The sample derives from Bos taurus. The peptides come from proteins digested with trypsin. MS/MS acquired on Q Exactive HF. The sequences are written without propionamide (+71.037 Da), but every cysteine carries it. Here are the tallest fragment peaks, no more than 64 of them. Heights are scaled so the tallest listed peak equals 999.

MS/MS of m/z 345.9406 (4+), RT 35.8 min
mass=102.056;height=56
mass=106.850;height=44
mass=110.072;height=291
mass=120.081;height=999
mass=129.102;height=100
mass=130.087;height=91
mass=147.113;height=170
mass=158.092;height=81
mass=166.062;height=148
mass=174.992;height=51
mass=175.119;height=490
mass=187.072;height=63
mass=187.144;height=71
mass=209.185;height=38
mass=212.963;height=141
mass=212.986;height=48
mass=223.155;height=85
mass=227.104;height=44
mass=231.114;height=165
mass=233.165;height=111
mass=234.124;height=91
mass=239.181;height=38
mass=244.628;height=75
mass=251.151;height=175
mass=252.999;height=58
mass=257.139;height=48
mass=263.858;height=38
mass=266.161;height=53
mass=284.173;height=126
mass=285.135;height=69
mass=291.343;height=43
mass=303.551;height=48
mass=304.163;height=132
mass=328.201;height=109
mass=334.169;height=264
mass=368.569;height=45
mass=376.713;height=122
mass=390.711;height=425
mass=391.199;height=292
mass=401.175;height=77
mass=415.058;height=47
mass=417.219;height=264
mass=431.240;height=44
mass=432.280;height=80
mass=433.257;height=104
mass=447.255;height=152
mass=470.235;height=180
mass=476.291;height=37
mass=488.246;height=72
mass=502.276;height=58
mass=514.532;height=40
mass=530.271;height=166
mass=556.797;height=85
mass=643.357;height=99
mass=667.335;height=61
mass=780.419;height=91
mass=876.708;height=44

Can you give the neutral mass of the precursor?
Neutral mass = 4 × (m/z − 1.00728) = 1379.733 Da.

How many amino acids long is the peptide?
11 residues.

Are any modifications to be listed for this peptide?
No, none to report.

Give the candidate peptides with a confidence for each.
IHFRPELPSER [0.99]

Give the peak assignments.
175.119 y(1); 304.163 y(2); 391.199 y(3); 488.246 y(4); 244.628 y(4)²⁺; 251.151 b(2); 780.419 b(6); 390.711 b(6)²⁺; 447.255 b(7)²⁺; 158.092 y(1)-NH3; 470.235 y(4)-H2O; 556.797 y(9)-H2O²⁺; 223.155 a(2); 227.104 int(PE); 257.139 int(HF-CO); 285.135 int(HF); 530.271 int(FRPE); 102.056 imm E; 110.072 imm H; 120.081 imm F

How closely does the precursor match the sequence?
Error +1.7 ppm vs. calculated m/z 345.9400.

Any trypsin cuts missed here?
None.

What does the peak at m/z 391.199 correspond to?
The peak at m/z 391.199 is assigned to y(3), which represents the last 3 residues (SER), charge 1+.

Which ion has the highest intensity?
mz=120.081; ion=imm F; description=the immonium ion of phenylalanine